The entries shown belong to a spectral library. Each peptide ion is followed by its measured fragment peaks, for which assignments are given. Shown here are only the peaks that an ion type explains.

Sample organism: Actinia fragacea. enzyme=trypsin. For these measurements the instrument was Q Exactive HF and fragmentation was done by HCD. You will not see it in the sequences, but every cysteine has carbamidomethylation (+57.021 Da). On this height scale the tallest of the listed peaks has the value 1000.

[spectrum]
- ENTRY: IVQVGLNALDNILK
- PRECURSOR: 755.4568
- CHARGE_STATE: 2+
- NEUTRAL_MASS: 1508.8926
Peak m/z | INTENSITY | assignment
101.072 | 630 | Q immonium
129.103 | 209 | y1-H2O
130.087 | 96 | y1-NH3
143.118 | 157 | internal GL-CO
147.113 | 245 | y1
171.113 | 96 | internal GL
185.165 | 808 | a2
200.140 | 281 | internal VQ-CO
201.124 | 126 | internal LD-CO
213.160 | 579 | b2
228.135 | 450 | internal VQ
229.119 | 92 | internal LD
260.197 | 160 | y2
285.156 | 126 | internal QVG
341.219 | 930 | b3
487.324 | 237 | y4
602.352 | 207 | y5
640.372 | 306 | y12-H2O²⁺
715.435 | 177 | y6
786.473 | 223 | y7
900.515 | 385 | y8
1013.598 | 166 | y9
1070.620 | 1000 | y10
1169.689 | 604 | y11
1280.723 | 186 | y12-NH3
1297.747 | 135 | y12
Est. probability: 99%

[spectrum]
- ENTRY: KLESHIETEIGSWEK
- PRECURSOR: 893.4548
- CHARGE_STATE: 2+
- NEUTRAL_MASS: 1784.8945
Peak m/z | INTENSITY | assignment
129.103 | 939 | y1-H2O
147.113 | 695 | y1
159.092 | 581 | W immonium
258.145 | 415 | y2-H2O
276.156 | 436 | y2
462.235 | 407 | y3
595.320 | 600 | b5
606.289 | 649 | y5
708.404 | 650 | b6
719.374 | 539 | y6
772.862 | 409 | y13²⁺
829.410 | 384 | y14²⁺
829.907 | 477 | y14²⁺ M+1
837.448 | 328 | b7
884.450 | 672 | p-H2O²⁺
949.462 | 428 | y8
1067.536 | 414 | b9
1078.506 | 1000 | y9
1180.622 | 389 | b10
1191.588 | 792 | y10
1324.687 | 380 | b12
1328.650 | 464 | y11
1415.682 | 584 | y12
Est. probability: 99%

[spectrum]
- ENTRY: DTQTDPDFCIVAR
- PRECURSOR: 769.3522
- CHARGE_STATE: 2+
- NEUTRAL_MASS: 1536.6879
Peak m/z | INTENSITY | assignment
101.072 | 191 | Q immonium
175.119 | 86 | y1
189.087 | 66 | a2
199.072 | 130 | b2-H2O
217.082 | 78 | b2
246.157 | 52 | y2
327.130 | 175 | b3-H2O
345.141 | 93 | b3
345.225 | 52 | y3
428.178 | 52 | b4-H2O
489.247 | 68 | y8²⁺
618.338 | 70 | y5
765.408 | 164 | y6
977.485 | 1000 | y8
1092.515 | 141 | y9
1193.561 | 163 | y10
Est. probability: 99%

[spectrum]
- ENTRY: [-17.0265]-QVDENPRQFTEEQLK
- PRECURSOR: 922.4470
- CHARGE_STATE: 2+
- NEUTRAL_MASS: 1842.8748
Peak m/z | INTENSITY | assignment
102.055 | 248 | E immonium
129.103 | 1000 | y1-H2O
130.086 | 243 | y1-NH3
147.113 | 428 | y1
260.197 | 352 | y2
638.337 | 303 | y10²⁺
646.341 | 498 | y5
913.934 | 265 | p-NH3²⁺
1097.492 | 291 | b9
1327.584 | 293 | b11
1456.632 | 385 | b12
1584.702 | 472 | b13
Est. probability: 99%

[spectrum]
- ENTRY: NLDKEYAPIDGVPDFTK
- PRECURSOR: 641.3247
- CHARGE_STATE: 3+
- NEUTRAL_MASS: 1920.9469
Peak m/z | INTENSITY | assignment
102.056 | 97 | E immonium
120.081 | 186 | F immonium
129.103 | 431 | y1-H2O
130.087 | 109 | y1-NH3
136.076 | 229 | Y immonium
141.103 | 141 | internal AP-CO
147.113 | 231 | y1
169.098 | 126 | internal AP
183.150 | 386 | internal PI-CO
200.140 | 355 | a2
211.144 | 114 | internal PI
213.088 | 95 | internal PD
228.135 | 188 | b2
248.161 | 91 | y2
304.159 | 96 | y5²⁺
326.172 | 217 | internal PID
360.156 | 145 | internal PDF
383.192 | 117 | internal PIDG
395.229 | 185 | y3
461.204 | 96 | internal EYAP
544.785 | 125 | y10²⁺
607.311 | 1000 | y5
746.377 | 93 | y7-NH3
763.407 | 196 | y7
834.399 | 513 | b7
878.426 | 550 | y8
991.508 | 120 | y9
1088.564 | 103 | y10
Est. probability: 99%

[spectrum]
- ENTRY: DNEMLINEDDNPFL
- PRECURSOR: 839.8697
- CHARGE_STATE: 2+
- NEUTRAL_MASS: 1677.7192
Peak m/z | INTENSITY | assignment
120.081 | 643 | F immonium
212.103 | 119 | internal NP
217.134 | 486 | internal PF-CO
230.077 | 393 | b2
244.093 | 211 | internal NE
245.129 | 428 | internal PF
279.171 | 299 | y2
342.094 | 114 | b3-NH3
359.120 | 1000 | b3
376.223 | 793 | y3
473.134 | 298 | b4-NH3
474.145 | 137 | internal NEDD
490.161 | 514 | b4
586.219 | 136 | b5-NH3
603.245 | 469 | b5
716.325 | 219 | b6
Est. probability: 99%